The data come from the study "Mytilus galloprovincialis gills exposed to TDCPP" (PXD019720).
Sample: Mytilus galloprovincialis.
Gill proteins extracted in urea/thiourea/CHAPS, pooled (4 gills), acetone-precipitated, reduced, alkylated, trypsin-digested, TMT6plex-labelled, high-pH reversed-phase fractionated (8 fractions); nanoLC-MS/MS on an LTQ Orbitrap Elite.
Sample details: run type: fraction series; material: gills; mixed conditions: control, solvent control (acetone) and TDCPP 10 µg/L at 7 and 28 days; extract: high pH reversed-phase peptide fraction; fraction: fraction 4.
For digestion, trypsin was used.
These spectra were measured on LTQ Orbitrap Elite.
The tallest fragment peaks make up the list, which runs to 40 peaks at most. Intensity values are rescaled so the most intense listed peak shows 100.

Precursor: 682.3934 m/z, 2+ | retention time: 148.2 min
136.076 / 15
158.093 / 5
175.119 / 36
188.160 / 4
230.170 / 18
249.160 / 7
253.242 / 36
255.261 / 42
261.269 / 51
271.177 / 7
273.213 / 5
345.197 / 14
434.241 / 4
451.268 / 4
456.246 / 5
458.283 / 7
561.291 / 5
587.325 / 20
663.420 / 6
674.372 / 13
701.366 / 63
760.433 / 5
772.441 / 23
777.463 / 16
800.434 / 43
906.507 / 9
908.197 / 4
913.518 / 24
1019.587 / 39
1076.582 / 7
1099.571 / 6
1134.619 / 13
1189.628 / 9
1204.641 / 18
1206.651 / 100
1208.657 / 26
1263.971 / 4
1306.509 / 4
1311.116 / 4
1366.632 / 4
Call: [TMT6plex]-DLENVIYLR (0.99)
PTMs: a TMT 6/10/11-plex tag on the N-terminus
Elemental formula: C59[13C]4H103N14[15N]O18
Calculated mass: 1362.7710 Da
Explained intensity: 51%
Cleavages seen: 8 of 8
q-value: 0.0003
Taxon: Mytilus galloprovincialis
Precursor neutral mass: 1362.772 Da
Peak labels: 701.366 -> b4, 800.434 -> b5, 1019.587 -> y8, 175.119 -> y1, 913.518 -> b6, 772.441 -> a5, 587.325 -> b3, 230.170 -> whole tag, 777.463 -> y6, 136.076 -> immonium Y, 345.197 -> b1, 906.507 -> y7, 1076.582 -> b7, 271.177 -> y2-NH3, 458.283 -> b2, 663.420 -> y5, 456.246 -> int LENV, 760.433 -> y6-NH3, 158.093 -> y1-NH3, 451.268 -> y3, 434.241 -> y3-NH3